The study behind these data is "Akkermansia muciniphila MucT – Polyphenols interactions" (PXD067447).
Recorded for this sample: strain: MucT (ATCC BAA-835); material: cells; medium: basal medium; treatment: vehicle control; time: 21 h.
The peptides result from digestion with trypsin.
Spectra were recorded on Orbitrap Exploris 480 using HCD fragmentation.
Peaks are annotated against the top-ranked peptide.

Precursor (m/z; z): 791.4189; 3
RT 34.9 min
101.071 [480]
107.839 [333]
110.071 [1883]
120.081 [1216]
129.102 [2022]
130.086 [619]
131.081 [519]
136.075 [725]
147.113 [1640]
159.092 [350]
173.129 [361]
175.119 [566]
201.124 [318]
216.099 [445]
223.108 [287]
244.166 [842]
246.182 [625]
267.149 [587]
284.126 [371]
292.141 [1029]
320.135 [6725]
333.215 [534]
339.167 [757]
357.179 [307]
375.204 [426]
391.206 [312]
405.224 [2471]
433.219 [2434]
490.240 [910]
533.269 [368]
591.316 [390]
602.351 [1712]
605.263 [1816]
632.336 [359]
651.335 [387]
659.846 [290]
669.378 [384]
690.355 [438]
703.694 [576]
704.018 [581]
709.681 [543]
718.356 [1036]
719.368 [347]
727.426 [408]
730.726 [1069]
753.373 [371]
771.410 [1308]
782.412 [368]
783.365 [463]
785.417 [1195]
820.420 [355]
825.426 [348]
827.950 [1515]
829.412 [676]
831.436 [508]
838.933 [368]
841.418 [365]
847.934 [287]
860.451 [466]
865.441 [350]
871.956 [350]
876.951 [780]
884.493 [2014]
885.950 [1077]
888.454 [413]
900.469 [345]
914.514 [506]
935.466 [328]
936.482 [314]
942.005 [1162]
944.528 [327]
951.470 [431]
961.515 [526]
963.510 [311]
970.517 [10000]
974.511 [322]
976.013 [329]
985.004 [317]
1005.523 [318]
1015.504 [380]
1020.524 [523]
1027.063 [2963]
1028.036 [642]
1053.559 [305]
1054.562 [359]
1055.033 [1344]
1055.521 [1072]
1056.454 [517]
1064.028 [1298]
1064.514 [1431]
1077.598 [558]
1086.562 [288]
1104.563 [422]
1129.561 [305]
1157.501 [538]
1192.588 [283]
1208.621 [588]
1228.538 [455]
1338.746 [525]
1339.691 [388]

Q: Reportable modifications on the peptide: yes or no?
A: Modified: yes (cyclisation to pyroglutamate on the N-terminus).

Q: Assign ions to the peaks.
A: 147.113 = y1 +K | 246.182 = y2 +V | 333.215 = y3 +S | 602.351 = y6 +PTA | 669.378 = y12^2+ | 771.410 = y14^2+ +TC | 827.950 = y15^2+ +I | 884.493 = y16^2+ +I | 942.005 = y17^2+ +D | 970.517 = y18^2+ +G | 1027.063 = y19^2+ +I | 730.726 = y20^3+ +H | 320.135 = b3 +(-17.03)-QAH | 433.219 = b4 +I | 490.240 = b5 +G | 605.263 = b6 +D | 718.356 = b7 +I | 831.436 = b8 +I | 829.412 = b15^2+ | 885.950 = b16^2+ +I | 985.004 = b18^2+ +PT | 1020.524 = b19^2+ +A | 1064.028 = b20^2+ +S | 129.102 = y1-H2O | 130.086 = y1-NH3 | 961.515 = y18-H2O^2+ | 876.951 = b16-H2O^2+ | 1055.033 = b20-H2O^2+ | 1055.521 = b20-NH3^2+ | 1104.563 = b21-H2O^2+ | 292.141 = a3 | 405.224 = a4 | 690.355 = a7 | 785.417 = prec-H2O^3+ | 173.129 = int(SI-CO) | 201.124 = int(SI) | 357.179 = int(PTAS) | 101.071 = immonium Q | 110.071 = immonium H

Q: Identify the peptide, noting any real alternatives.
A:
#1 (-17.03)-QAHIGDIITCHIRESIPTASVK: very high, 99%